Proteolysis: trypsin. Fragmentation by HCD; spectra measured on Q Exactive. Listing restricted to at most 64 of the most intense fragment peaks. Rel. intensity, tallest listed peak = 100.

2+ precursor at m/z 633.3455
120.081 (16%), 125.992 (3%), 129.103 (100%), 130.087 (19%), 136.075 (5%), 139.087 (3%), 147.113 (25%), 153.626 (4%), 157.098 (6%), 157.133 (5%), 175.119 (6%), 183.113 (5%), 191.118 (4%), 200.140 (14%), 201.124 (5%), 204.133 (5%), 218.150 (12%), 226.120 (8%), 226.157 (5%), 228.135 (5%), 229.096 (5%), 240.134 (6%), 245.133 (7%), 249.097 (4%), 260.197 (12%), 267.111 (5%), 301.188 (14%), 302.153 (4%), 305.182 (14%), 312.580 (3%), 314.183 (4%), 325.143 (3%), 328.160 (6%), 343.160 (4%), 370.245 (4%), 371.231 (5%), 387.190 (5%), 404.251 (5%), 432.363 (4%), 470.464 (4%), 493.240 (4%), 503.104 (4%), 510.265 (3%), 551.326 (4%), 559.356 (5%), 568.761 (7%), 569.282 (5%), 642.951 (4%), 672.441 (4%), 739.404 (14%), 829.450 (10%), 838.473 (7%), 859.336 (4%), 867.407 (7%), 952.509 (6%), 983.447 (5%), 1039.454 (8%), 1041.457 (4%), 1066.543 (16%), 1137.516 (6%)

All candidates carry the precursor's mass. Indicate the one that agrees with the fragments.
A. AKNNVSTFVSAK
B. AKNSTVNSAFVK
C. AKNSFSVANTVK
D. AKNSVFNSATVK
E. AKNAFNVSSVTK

A, which is AKNNVSTFVSAK.

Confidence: secure
Ion assignments: 147.113 = y1 +K, 218.150 = y2 +A, 305.182 = y3 +S, 404.251 = y4 +V, 551.326 = y5 +F, 739.404 = y7 +ST, 838.473 = y8 +V, 952.509 = y9 +N, 1066.543 = y10 +N, 200.140 = b2 +AK, 314.183 = b3 +N, 129.103 = y1-H2O, 130.087 = y1-NH3, 201.124 = y2-NH3, 183.113 = b2-NH3, 510.265 = b5-NH3, 328.160 = NNV internal, 120.081 = immonium F